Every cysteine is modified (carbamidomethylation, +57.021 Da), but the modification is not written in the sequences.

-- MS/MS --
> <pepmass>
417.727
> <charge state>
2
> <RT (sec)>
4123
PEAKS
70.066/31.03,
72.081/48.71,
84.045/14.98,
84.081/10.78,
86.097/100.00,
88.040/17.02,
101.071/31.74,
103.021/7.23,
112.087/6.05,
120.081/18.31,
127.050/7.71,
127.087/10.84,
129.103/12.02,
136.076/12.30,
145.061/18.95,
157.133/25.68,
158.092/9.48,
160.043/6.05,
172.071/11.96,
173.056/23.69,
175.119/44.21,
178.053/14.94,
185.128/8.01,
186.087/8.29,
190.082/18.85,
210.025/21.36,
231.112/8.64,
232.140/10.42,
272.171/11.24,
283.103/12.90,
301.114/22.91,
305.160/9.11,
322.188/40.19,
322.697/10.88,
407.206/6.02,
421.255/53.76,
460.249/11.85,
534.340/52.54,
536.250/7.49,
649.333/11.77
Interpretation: DGQLVFR - very high
Modified residues: none; Formula: C37H59N11O11
Marked peaks: imm V at 72.081 | imm Q-NH3 at 84.045 | imm L/I at 86.097 | a1 at 88.040 | imm Q at 101.071 | imm R-NH3 at 112.087 | imm F at 120.081 | a2 at 145.061 | y1-NH3 at 158.092 | b2 at 173.056 | y1 at 175.119 | int GQ at 186.087 | b3-H2O at 283.103 | b3 at 301.114 | y2-NH3 at 305.160 | y2 at 322.188 | y3 at 421.255 | y4 at 534.340

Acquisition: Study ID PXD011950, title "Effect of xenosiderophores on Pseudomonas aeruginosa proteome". The sample under study is from Pseudomonas aeruginosa PAO1. Sample details: strain: PAO1; material: cell lysate; medium: iron-starvation medium. enzyme=trypsin. The data come from Q Exactive.